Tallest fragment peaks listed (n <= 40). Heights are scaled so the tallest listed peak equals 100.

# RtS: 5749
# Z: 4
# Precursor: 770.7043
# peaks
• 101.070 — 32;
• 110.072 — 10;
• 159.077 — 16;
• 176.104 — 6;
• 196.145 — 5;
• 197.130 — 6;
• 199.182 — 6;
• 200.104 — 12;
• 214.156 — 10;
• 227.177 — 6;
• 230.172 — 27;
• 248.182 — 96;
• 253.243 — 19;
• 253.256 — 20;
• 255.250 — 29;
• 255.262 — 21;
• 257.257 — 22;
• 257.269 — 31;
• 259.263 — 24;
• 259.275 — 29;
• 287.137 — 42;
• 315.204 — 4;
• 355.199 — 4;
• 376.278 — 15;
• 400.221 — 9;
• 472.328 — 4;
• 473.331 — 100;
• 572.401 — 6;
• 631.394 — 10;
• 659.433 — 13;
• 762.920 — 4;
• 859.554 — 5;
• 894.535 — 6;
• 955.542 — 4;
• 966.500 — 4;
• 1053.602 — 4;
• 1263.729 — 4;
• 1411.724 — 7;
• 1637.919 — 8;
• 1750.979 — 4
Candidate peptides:
* [TMT6plex]-SAQILLTHSHHRPLSEIASISVPK[TMT6plex] (confidence 0.60)
Marked peaks: 376.278 [y1], 473.331 [y2], 572.401 [y3], 659.433 [y4], 859.554 [y6], 1053.602 [y17-H2O++], 110.072 [imm H], 230.172 [cleaved tag]

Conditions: Sample species: Mytilus galloprovincialis. Recorded for this sample: material: oocytes; multiplexed conditions: seawater control, DMSO 1.5 M, ethylene glycol 1.5 M, each cryoprotectant with flash freezing or monitored slow freezing; fraction: 8. Digested with trypsin. The data come from LTQ Orbitrap Elite.